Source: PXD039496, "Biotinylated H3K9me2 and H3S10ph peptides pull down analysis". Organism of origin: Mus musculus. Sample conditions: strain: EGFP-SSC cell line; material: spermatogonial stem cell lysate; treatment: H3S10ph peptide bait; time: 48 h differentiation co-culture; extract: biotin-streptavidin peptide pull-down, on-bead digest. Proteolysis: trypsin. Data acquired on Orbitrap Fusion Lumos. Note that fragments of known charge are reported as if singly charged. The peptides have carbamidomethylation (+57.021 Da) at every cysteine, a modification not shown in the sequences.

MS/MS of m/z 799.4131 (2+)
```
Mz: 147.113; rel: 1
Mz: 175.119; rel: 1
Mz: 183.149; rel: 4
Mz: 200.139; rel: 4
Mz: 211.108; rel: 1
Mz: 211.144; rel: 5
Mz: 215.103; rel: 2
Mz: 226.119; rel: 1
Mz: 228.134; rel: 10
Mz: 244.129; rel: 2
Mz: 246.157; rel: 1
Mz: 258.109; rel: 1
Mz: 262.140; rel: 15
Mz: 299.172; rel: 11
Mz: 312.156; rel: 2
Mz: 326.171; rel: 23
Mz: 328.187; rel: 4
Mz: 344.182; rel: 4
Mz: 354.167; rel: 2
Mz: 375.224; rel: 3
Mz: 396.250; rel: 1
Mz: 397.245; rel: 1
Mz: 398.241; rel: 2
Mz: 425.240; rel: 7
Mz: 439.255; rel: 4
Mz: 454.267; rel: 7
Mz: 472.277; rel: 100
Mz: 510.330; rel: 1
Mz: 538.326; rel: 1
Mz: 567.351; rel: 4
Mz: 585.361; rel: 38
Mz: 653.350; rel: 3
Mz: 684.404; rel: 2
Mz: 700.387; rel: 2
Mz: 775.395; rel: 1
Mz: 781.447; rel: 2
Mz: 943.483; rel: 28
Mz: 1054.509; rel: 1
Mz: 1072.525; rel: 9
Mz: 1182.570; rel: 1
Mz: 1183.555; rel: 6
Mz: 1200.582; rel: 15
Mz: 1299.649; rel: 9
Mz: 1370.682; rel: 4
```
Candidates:
1) NLAVQEPASALEEAR (near certain)
PTMs: none; Precursor mass error: +0.6 ppm; Intensity explained: 30%; Bonds covered: 8 of 14; Source protein: Origin recognition complex subunit 1 (Orc1, Q9Z1N2); Position in protein: 457-471; Protein's organism: Mus musculus; Measured neutral mass: 1596.812 Da
Ion assignments:
  175.119 y_1
  200.139 a_2
  211.108 b_2-NH3
  228.134 b_2
  246.157 y_2
  299.172 b_3
  398.241 b_4
  775.395 y_7
  943.483 y_9
  1054.509 y_10-H2O
  1072.525 y_10
  1182.570 y_11-H2O
  1183.555 y_11-NH3
  1200.582 y_11
  1299.649 y_12
  1370.682 y_13